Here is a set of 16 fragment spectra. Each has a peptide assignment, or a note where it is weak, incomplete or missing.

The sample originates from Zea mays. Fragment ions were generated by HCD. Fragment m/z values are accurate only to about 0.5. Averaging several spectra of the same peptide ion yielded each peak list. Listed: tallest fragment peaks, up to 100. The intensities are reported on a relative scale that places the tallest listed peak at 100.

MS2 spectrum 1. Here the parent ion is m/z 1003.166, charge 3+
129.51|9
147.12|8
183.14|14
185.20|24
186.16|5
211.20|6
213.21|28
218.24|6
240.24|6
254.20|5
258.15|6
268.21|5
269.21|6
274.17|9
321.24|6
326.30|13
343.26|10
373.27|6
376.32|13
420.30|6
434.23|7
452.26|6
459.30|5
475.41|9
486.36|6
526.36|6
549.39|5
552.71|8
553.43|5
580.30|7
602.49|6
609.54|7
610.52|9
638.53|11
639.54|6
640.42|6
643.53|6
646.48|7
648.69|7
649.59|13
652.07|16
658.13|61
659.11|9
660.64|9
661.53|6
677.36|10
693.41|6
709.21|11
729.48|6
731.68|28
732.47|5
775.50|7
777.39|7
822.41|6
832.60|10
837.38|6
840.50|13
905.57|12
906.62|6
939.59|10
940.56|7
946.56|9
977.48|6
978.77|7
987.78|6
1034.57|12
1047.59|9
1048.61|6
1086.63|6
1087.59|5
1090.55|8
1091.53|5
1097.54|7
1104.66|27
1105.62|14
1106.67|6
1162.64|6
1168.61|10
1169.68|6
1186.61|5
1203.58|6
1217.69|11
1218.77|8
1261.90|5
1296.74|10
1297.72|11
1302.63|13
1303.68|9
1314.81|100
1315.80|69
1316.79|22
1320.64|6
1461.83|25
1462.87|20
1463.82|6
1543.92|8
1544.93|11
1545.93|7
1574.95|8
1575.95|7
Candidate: LVLC[Carbamidomethyl]C[Carbamidomethyl]MQEQGTLLFPLGTNGHYVSAAK
Estimated probability: 0.99
Other contenders: none
Source protein: Methionine S-methyltransferase (MMT1, Q8W519) | Organism: Zea mays
Interpreted peaks: [(147.12, "y1"), (185.20, "a2"), (213.21, "b2"), (218.24, "y2"), (326.30, "b3"), (376.32, "y4"), (475.41, "y5"), (486.36, "b4"), (609.54, "y12²⁺"), (638.53, "y6"), (639.54, "y6 iso1"), (646.48, "b5"), (658.13, "y13²⁺"), (731.68, "y14²⁺"), (775.50, "y7"), (777.39, "b6"), (832.60, "y8"), (905.57, "b7"), (906.62, "b7 iso1"), (946.56, "y9"), (987.78, "y19²⁺"), (1034.57, "b8"), (1047.59, "y10"), (1048.61, "y10 iso1"), (1086.63, "y11-H2O"), (1104.66, "y11"), (1105.62, "y11 iso1"), (1162.64, "b9"), (1217.69, "y12"), (1218.77, "y12 iso1"), (1261.90, "y23²⁺"), (1296.74, "y13-H2O"), (1297.72, "y13-NH3"), (1302.63, "b11-H2O"), (1314.81, "y13"), (1315.80, "y13 iso1"), (1320.64, "b11"), (1461.83, "y14"), (1462.87, "y14 iso1"), (1574.95, "y15"), (1575.95, "y15 iso1")]

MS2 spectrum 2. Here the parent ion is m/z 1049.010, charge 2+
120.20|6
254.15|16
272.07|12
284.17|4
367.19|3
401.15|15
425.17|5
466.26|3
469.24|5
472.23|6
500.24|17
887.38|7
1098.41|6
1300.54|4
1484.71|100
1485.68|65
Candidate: LELSAVPSSYYSGQLDPDR
Estimated probability: 0.55
Other contenders: none
Interpreted peaks: [(272.07, "y2-H2O"), (425.17, "b4-H2O"), (887.38, "y8"), (1300.54, "y11"), (1484.71, "y13"), (1485.68, "y13 iso1")]

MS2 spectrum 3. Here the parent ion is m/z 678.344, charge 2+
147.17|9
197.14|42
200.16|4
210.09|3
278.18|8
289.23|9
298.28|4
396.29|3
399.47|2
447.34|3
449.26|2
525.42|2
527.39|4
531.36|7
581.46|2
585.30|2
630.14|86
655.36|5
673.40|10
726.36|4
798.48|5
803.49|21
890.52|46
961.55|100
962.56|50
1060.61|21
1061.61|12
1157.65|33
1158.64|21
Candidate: PTPVASGDEAAAAAK
Estimated probability: 0.99
Other contenders: none
Interpreted peaks: [(147.17, "y1"), (200.16, "y2-H2O"), (278.18, "b3-H2O"), (289.23, "y3"), (449.26, "b5-NH3"), (525.42, "a6"), (630.14, "y14²⁺"), (803.49, "y9"), (890.52, "y10"), (961.55, "y11"), (962.56, "y11 iso1"), (1060.61, "y12"), (1061.61, "y12 iso1"), (1157.65, "y13"), (1158.64, "y13 iso1")]

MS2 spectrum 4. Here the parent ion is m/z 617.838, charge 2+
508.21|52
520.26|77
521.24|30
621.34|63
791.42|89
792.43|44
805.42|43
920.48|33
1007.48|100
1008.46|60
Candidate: LNSEGIIDFVK
Estimated probability: 0.99
Other contenders: none
Interpreted peaks: [(508.21, "y4"), (621.34, "y5"), (791.42, "y7"), (792.43, "y7 iso1"), (920.48, "y8"), (1007.48, "y9"), (1008.46, "y9 iso1")]

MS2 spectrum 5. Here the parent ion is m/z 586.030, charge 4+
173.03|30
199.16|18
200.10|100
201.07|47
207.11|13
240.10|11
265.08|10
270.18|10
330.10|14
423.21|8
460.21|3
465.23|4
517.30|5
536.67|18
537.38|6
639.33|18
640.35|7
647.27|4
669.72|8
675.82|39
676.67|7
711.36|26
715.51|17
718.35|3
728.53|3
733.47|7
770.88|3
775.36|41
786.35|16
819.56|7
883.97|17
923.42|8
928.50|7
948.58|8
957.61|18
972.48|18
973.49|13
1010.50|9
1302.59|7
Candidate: NLAEEEPEKYQSHFSEYIK
Estimated probability: 0.90
Other contenders: none
Interpreted peaks: [(200.10, "a2"), (423.21, "y3"), (639.33, "y5"), (640.35, "y5 iso1"), (675.82, "y16-H2O³⁺"), (715.51, "y11²⁺"), (770.88, "y12-H2O²⁺"), (786.35, "y6"), (819.56, "y13-H2O²⁺"), (883.97, "y14-H2O²⁺"), (923.42, "y7"), (948.58, "y15-H2O²⁺"), (957.61, "y15²⁺"), (1010.50, "y8")]

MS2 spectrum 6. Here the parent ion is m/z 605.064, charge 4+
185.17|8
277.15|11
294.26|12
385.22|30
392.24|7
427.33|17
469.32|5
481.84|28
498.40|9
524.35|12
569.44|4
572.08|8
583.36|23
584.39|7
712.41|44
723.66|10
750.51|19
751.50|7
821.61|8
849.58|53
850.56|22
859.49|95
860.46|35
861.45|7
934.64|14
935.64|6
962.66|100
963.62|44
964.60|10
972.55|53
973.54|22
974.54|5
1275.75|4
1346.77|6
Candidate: RDDHLLVLPTDAVLFEDSSFK
Estimated probability: 0.99
Other contenders: none
Interpreted peaks: [(185.17, "b3-H2O²⁺"), (277.15, "y2-NH3"), (294.26, "y2"), (481.84, "b8²⁺"), (524.35, "b4"), (569.44, "b15³⁺"), (572.08, "y10²⁺ or b10-H2O²⁺"), (583.36, "y5"), (584.39, "y5 iso1"), (712.41, "y6"), (723.66, "b13²⁺"), (750.51, "b6"), (751.50, "b6 iso1"), (821.61, "a7"), (849.58, "b7"), (850.56, "b7 iso1"), (859.49, "y7"), (860.46, "y7 iso1"), (934.64, "a8"), (962.66, "b8"), (963.62, "b8 iso1"), (972.55, "y8"), (973.54, "y8 iso1"), (1275.75, "b11"), (1346.77, "b12")]

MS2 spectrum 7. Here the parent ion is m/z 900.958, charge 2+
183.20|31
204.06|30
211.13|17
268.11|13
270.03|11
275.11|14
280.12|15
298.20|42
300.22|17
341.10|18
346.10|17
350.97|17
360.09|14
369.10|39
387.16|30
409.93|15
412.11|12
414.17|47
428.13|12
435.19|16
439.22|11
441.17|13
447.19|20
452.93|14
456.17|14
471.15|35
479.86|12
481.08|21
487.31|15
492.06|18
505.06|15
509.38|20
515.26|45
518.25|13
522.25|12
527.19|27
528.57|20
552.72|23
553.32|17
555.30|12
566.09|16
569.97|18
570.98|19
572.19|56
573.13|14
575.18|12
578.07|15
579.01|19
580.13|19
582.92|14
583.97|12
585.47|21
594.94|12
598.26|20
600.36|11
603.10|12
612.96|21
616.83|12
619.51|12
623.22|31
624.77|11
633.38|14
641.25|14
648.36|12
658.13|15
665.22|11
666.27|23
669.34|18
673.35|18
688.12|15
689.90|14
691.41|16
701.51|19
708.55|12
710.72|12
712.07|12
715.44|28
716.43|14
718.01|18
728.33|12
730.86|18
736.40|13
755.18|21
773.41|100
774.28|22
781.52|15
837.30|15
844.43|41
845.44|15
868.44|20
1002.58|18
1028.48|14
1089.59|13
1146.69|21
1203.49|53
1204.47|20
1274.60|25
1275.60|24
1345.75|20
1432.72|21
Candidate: PLSASAAGGSSAAPTGATAAGK
Estimated probability: 0.99
Other contenders: none
Interpreted peaks: [(183.20, "a2"), (204.06, "y2"), (211.13, "b2"), (270.03, "a3"), (275.11, "y3"), (280.12, "b3-H2O"), (298.20, "b3"), (341.10, "a4"), (346.10, "y4"), (369.10, "b4"), (428.13, "a5"), (447.19, "y5"), (456.17, "b5"), (509.38, "b6-H2O"), (518.25, "y6"), (527.19, "b6"), (575.18, "y7"), (598.26, "b7"), (673.35, "y17²⁺"), (773.41, "y9"), (774.28, "y9 iso1"), (844.43, "y10"), (845.44, "y10 iso1"), (868.44, "b11-H2O"), (1002.58, "y12"), (1028.48, "b13"), (1089.59, "y13"), (1146.69, "y14"), (1203.49, "y15"), (1204.47, "y15 iso1"), (1274.60, "y16"), (1275.60, "y16 iso1"), (1345.75, "y17"), (1432.72, "y18")]

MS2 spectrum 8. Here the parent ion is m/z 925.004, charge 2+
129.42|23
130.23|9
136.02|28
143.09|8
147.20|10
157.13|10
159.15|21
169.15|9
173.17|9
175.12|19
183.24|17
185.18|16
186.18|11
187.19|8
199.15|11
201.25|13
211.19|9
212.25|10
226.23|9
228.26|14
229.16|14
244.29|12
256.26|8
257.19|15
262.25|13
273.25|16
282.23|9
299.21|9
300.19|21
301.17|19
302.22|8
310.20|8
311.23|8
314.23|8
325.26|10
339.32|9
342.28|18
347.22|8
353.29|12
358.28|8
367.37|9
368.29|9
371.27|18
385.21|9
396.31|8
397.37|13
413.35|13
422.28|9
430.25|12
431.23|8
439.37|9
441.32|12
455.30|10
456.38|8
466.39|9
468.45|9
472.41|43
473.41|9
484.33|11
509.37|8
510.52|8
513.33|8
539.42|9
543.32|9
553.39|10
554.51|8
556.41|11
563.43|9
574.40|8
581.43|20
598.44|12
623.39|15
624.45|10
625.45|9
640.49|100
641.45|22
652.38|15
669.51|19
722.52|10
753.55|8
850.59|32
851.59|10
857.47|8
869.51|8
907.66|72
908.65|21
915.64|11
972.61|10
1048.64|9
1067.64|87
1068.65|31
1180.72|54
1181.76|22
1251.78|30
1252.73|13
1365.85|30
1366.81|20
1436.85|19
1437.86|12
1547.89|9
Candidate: LDLAANALC[Carbamidomethyl]GPIPAPLSR
Estimated probability: 0.99
Other contenders: none
Interpreted peaks: [(157.13, "y1-H2O"), (175.12, "y1"), (201.25, "a2"), (211.19, "b2-H2O"), (229.16, "b2"), (262.25, "y2"), (314.23, "a3"), (342.28, "b3"), (358.28, "y3-NH3"), (413.35, "b4"), (455.30, "y4-NH3"), (466.39, "b5-H2O"), (472.41, "y4"), (473.41, "y4 iso1"), (484.33, "b5"), (543.32, "y5"), (581.43, "b6-NH3"), (598.44, "b6"), (623.39, "y6-NH3"), (640.49, "y6"), (652.38, "b7-NH3"), (669.51, "b7"), (753.55, "y7"), (850.59, "y8"), (851.59, "y8 iso1"), (907.66, "y9"), (908.65, "y9 iso1"), (1067.64, "y10"), (1068.65, "y10 iso1"), (1180.72, "y11"), (1181.76, "y11 iso1"), (1251.78, "y12"), (1252.73, "y12 iso1"), (1365.85, "y13"), (1366.81, "y13 iso1"), (1436.85, "y14"), (1437.86, "y14 iso1")]

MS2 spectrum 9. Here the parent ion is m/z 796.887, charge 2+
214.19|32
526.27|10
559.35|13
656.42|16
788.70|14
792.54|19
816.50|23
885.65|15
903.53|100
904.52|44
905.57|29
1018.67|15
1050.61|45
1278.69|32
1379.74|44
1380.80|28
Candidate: NVTNNFSEDNILGR
Estimated probability: 0.90
Other contenders: none
Interpreted peaks: [(214.19, "b2"), (526.27, "b5-NH3"), (788.70, "precursor-NH3²⁺"), (816.50, "y7"), (885.65, "y8-H2O"), (903.53, "y8"), (904.52, "y8 iso1"), (1050.61, "y9"), (1278.69, "y11"), (1379.74, "y12"), (1380.80, "y12 iso1")]

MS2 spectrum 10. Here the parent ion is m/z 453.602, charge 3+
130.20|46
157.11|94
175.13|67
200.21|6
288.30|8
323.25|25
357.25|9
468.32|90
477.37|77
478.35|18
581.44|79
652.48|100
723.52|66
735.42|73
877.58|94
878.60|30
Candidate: LASLPGPAAIGHVR
Estimated probability: 0.90
Other contenders: none
Interpreted peaks: [(157.11, "y1-H2O or a2"), (175.13, "y1"), (357.25, "a4"), (468.32, "y4"), (581.44, "y5"), (652.48, "y6"), (723.52, "y7"), (877.58, "y9"), (878.60, "y9 iso1")]

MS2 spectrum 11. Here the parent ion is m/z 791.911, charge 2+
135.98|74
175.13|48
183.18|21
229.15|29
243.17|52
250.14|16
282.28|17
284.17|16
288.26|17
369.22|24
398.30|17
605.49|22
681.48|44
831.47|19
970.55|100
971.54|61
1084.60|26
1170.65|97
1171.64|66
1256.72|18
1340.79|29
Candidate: LEGLSLSSDMVYIR
Estimated probability: 0.90
Other contenders: none
Interpreted peaks: [(135.98, "Imm-Y"), (175.13, "y1"), (243.17, "b2"), (282.28, "b3-H2O"), (288.26, "y2"), (681.48, "y5"), (970.55, "y8"), (971.54, "y8 iso1"), (1170.65, "y10"), (1171.64, "y10 iso1"), (1340.79, "y12")]

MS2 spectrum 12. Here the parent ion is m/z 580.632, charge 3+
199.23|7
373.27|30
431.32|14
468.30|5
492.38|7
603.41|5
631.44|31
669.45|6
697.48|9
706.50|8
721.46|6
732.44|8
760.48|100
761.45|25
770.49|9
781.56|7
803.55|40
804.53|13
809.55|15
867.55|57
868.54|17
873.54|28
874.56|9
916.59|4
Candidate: M[Oxidation]REVVELPM[Oxidation]LHPEK
Estimated probability: 0.90
Other contenders: none
Interpreted peaks: [(373.27, "y3"), (492.38, "y4-H2O"), (603.41, "a5"), (631.44, "b5"), (732.44, "a6"), (760.48, "b6"), (761.45, "b6 iso1"), (770.49, "y6"), (867.55, "y7"), (868.54, "y7 iso1"), (873.54, "b7"), (874.56, "b7 iso1")]

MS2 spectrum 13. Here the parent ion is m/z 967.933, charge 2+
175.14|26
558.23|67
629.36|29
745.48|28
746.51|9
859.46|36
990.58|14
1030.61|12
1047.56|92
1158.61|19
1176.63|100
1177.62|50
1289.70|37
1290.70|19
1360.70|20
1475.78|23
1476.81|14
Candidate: QAMEDAIEGMNGLDLDGR
Estimated probability: 0.99
Other contenders: none
Interpreted peaks: [(175.14, "y1"), (558.23, "b5-NH3"), (629.36, "b6-NH3"), (745.48, "y7"), (746.51, "y7 iso1"), (859.46, "y8"), (990.58, "y9"), (1030.61, "y10-NH3"), (1047.56, "y10"), (1158.61, "y11-H2O"), (1176.63, "y11"), (1177.62, "y11 iso1"), (1289.70, "y12"), (1290.70, "y12 iso1"), (1360.70, "y13 or b13"), (1475.78, "y14"), (1476.81, "y14 iso1")]

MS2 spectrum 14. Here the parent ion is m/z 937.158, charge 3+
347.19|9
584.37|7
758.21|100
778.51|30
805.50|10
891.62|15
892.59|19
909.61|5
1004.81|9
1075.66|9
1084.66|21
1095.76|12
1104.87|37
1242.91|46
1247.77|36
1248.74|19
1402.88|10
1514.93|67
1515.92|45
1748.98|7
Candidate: LLVFEEGC[Carbamidomethyl]LSFPGIYGNVVRPESVK
Estimated probability: 0.90
Other contenders: none
Interpreted peaks: [(584.37, "b5-H2O"), (758.21, "y14²⁺"), (1084.66, "y10"), (1095.76, "y20-H2O²⁺"), (1104.87, "y20²⁺"), (1242.91, "y22²⁺"), (1247.77, "y11"), (1248.74, "y11 iso1"), (1514.93, "y14"), (1515.92, "y14 iso1"), (1748.98, "y16")]

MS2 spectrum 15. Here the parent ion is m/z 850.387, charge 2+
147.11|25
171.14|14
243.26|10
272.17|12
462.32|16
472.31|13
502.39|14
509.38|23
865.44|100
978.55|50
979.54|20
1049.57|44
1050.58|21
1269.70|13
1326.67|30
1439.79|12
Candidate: MELGGYAIGAVEDC[Carbamidomethyl]SK
Estimated probability: 0.99
Other contenders: none
Interpreted peaks: [(147.11, "y1"), (243.26, "b2-H2O"), (509.38, "y4"), (865.44, "y8"), (978.55, "y9"), (979.54, "y9 iso1"), (1049.57, "y10"), (1050.58, "y10 iso1"), (1269.70, "y12"), (1326.67, "y13"), (1439.79, "y14")]

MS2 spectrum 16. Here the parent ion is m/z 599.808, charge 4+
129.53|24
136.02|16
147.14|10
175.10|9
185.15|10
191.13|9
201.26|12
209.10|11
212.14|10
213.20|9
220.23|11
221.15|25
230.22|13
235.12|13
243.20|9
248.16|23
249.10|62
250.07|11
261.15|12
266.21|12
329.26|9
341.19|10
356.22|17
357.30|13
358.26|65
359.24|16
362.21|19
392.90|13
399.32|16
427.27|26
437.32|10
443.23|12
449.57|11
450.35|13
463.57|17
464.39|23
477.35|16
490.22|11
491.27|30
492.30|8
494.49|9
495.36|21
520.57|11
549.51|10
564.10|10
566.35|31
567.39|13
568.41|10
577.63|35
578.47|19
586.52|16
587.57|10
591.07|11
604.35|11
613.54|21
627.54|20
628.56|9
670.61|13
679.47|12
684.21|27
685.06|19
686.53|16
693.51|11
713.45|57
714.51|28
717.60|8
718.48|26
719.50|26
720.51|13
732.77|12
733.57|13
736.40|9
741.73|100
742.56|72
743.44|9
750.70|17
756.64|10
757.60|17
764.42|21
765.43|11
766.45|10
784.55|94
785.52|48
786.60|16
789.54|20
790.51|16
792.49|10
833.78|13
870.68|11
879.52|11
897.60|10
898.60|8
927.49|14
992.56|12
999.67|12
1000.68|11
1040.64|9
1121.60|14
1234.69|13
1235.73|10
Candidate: QHLEIDAHIGGVNDIAFAHPNK
Estimated probability: 0.99
Other contenders: none
Interpreted peaks: [(147.14, "y1"), (243.20, "y2-H2O"), (248.16, "b2-H2O or y4²⁺"), (249.10, "b2-NH3"), (261.15, "y2"), (266.21, "b2"), (358.26, "y3"), (359.24, "y3 iso1"), (362.21, "b3-NH3"), (477.35, "y4-H2O"), (491.27, "b4-NH3"), (492.30, "b4-NH3 iso1"), (495.36, "y4"), (566.35, "y5"), (567.39, "y5 iso1"), (577.63, "b11-H2O²⁺"), (586.52, "b11²⁺"), (604.35, "b5-NH3 or y11-H2O²⁺"), (613.54, "y11²⁺"), (670.61, "y13²⁺"), (713.45, "y6"), (714.51, "y6 iso1"), (736.40, "b6"), (784.55, "y7"), (785.52, "y7 iso1"), (879.52, "y8-H2O or y17-H2O²⁺"), (897.60, "y8"), (927.49, "b8-NH3")]